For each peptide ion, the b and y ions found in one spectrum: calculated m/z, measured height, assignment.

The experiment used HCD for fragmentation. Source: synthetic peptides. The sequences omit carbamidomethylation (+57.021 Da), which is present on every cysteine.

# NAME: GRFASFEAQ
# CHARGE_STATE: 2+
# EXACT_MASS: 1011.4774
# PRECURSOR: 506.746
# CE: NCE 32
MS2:
(866.416 39) "b8",
(795.378 100) "b7",
(666.336 27) "b6",
(519.267 12) "b5",
(432.235 5) "b4",
(398.193 2) "b7^2+",
(361.198 2) "b3",
(333.672 2) "b6^2+",
(218.114 27) "y2",
(214.130 3) "b2",
(147.076 63) "y1"

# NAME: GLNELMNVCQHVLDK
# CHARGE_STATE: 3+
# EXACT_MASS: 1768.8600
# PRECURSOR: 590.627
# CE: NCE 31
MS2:
(1356.676 6) "y11",
(1243.592 22) "y10",
(1112.552 40) "y9",
(998.509 29) "y8",
(899.440 68) "y7",
(800.385 35) "y13^2+",
(743.363 16) "y12^2+",
(739.410 16) "y6",
(678.842 56) "y11^2+",
(622.300 100) "y10^2+",
(611.351 26) "y5",
(556.779 54) "y9^2+",
(527.282 4) "b5",
(499.758 23) "y8^2+",
(474.292 19) "y4",
(450.224 16) "y7^2+",
(414.198 16) "b4",
(375.224 37) "y3",
(306.179 2) "y5^2+",
(285.156 23) "b3",
(262.140 40) "y2",
(171.113 44) "b2",
(147.113 29) "y1"

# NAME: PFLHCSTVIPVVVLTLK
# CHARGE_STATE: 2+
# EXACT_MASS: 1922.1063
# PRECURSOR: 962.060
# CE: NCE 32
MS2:
(1565.908 11) "y14",
(1562.876 6) "b14",
(1449.792 7) "b13",
(1428.849 45) "y13",
(1350.724 17) "b12",
(1268.819 34) "y12",
(1251.655 15) "b11",
(1181.787 17) "y11",
(1152.587 4) "b10",
(1080.739 11) "y10",
(1055.534 100) "b9",
(981.671 24) "y9",
(942.450 36) "b8",
(913.534 5) "y16^2+",
(868.587 56) "y8",
(843.382 14) "b7",
(840.000 16) "y15^2+",
(832.466 4) "b15^2+",
(783.458 62) "y14^2+",
(742.334 10) "b6",
(725.400 19) "b13^2+",
(675.866 52) "b12^2+",
(672.465 10) "y6",
(655.302 23) "b5",
(626.331 48) "b11^2+",
(591.397 14) "y11^2+",
(576.797 30) "b10^2+",
(573.397 18) "y5",
(528.271 17) "b9^2+",
(495.271 38) "b4",
(474.329 26) "y4",
(471.729 5) "b8^2+",
(361.245 27) "y3",
(358.213 20) "b3",
(260.197 19) "y2",
(245.128 30) "b2",
(147.113 15) "y1"

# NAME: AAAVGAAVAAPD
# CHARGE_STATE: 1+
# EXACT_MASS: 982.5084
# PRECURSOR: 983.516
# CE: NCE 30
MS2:
(753.425 10) "b10",
(682.388 49) "b9",
(611.351 62) "b8",
(512.283 100) "b7",
(441.246 71) "b6",
(370.208 34) "b5",
(313.187 18) "b4",
(302.135 4) "y3",
(231.098 15) "y2",
(214.119 11) "b3",
(143.081 1) "b2"

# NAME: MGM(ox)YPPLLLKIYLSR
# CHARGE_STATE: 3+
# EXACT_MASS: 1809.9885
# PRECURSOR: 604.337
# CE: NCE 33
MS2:
(1312.835 6) "y11",
(1215.782 14) "y10",
(1118.730 2) "y9",
(1005.646 5) "y8",
(919.442 1) "b8",
(892.561 8) "y7",
(840.481 6) "y14^2+",
(811.971 1) "y13^2+",
(806.358 1) "b7",
(779.477 12) "y6",
(738.453 16) "y12^2+",
(656.921 100) "y11^2+",
(651.382 16) "y5",
(608.395 19) "y10^2+",
(559.868 2) "y9^2+",
(538.298 11) "y4",
(503.326 1) "y8^2+",
(390.242 2) "y6^2+",
(375.235 3) "y3",
(336.105 15) "b3",
(262.151 1) "y2",
(189.069 7) "b2",
(175.119 3) "y1"

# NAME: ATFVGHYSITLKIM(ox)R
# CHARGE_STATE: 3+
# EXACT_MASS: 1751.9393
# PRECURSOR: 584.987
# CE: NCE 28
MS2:
(1140.645 8) "y9",
(1077.536 3) "b10",
(977.581 10) "y8",
(976.489 5) "b9",
(890.549 3) "y7",
(863.405 5) "b8",
(841.458 9) "y14^2+",
(790.935 66) "y13^2+",
(776.373 2) "b7",
(717.400 59) "y12^2+",
(676.417 10) "y5",
(667.866 100) "y11^2+",
(659.861 2) "b12^2+",
(639.355 28) "y10^2+",
(613.309 3) "b6",
(570.826 14) "y9^2+",
(563.333 23) "y4",
(489.294 5) "y8^2+",
(476.250 2) "b5",
(435.238 18) "y3",
(419.229 5) "b4",
(389.236 9) "y6^2+",
(338.712 7) "y5^2+",
(322.154 5) "y2",
(320.160 18) "b3",
(282.170 6) "y4^2+",
(175.119 8) "y1",
(173.092 35) "b2"

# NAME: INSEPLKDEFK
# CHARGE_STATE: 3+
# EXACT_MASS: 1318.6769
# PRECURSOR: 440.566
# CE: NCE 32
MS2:
(1005.525 6) "y8",
(876.483 100) "y7",
(779.430 17) "y6",
(666.346 26) "y5",
(603.804 24) "y10^2+",
(587.293 2) "b10^2+",
(546.782 11) "y9^2+",
(538.251 24) "y4",
(438.745 59) "y7^2+",
(423.224 9) "y3",
(294.181 35) "y2",
(228.134 7) "b2",
(147.113 30) "y1"

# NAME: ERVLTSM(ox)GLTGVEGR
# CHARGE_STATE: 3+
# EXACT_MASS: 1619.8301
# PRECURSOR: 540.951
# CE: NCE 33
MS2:
(1003.524 6) "b9",
(890.440 41) "b8",
(833.419 8) "b7",
(788.426 19) "y8",
(731.405 5) "y7",
(686.383 12) "b6",
(618.321 100) "y6",
(599.351 10) "b5",
(552.790 3) "b10^2+",
(517.273 54) "y5",
(502.266 1) "b9^2+",
(498.303 10) "b4",
(460.251 11) "y4",
(445.724 4) "b8^2+",
(417.213 2) "b7^2+",
(385.219 3) "b3",
(361.183 12) "y3",
(309.664 4) "y6^2+",
(286.151 2) "b2",
(232.140 14) "y2",
(175.119 6) "y1"

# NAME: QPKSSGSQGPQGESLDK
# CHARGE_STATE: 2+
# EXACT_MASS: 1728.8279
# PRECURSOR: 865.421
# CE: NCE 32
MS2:
(1504.724 1) "y15",
(1376.629 3) "y14",
(1289.597 3) "y13",
(1202.565 2) "y12",
(1145.543 1) "y11",
(930.453 7) "y9",
(873.431 4) "y8",
(857.411 100) "b9",
(801.392 2) "y16^2+",
(792.368 1) "b16^2+",
(752.866 9) "y15^2+",
(648.320 5) "y6",
(462.256 6) "y4",
(375.224 2) "y3",
(262.140 6) "y2",
(147.113 3) "y1"

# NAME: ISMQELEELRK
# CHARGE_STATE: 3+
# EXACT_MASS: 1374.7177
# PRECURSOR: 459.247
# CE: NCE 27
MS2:
(1044.568 5) "y8",
(916.510 12) "y7",
(787.467 9) "y6",
(674.383 13) "y5",
(631.824 100) "y10^2+",
(588.308 33) "y9^2+",
(545.341 6) "y4",
(522.788 13) "y8^2+",
(458.759 5) "y7^2+",
(416.298 4) "y3",
(394.237 2) "y6^2+",
(303.214 2) "y2",
(201.123 9) "b2",
(147.113 3) "y1"

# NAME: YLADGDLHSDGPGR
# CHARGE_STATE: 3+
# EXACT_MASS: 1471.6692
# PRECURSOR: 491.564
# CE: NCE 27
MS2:
(838.417 2) "y8",
(725.333 9) "y7",
(655.310 15) "y13^2+",
(598.768 100) "y12^2+",
(588.274 17) "y6",
(563.250 18) "y11^2+",
(505.736 18) "y10^2+",
(501.242 3) "y5",
(477.225 1) "y9^2+",
(419.712 8) "y8^2+",
(386.215 15) "y4",
(363.170 8) "y7^2+",
(277.155 14) "b2"

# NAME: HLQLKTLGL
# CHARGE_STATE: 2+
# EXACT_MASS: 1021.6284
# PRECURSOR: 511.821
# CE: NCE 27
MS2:
(885.577 31) "y8",
(834.520 8) "b7",
(772.493 70) "y7",
(721.436 11) "b6",
(644.434 21) "y6",
(620.388 21) "b5",
(531.350 15) "y5",
(492.293 22) "b4",
(446.274 15) "b8^2+",
(443.292 4) "y8^2+",
(417.763 46) "b7^2+",
(403.255 6) "y4",
(386.750 1) "y7^2+",
(379.209 14) "b3",
(302.207 10) "y3",
(251.150 100) "b2",
(189.123 14) "y2",
(132.102 10) "y1"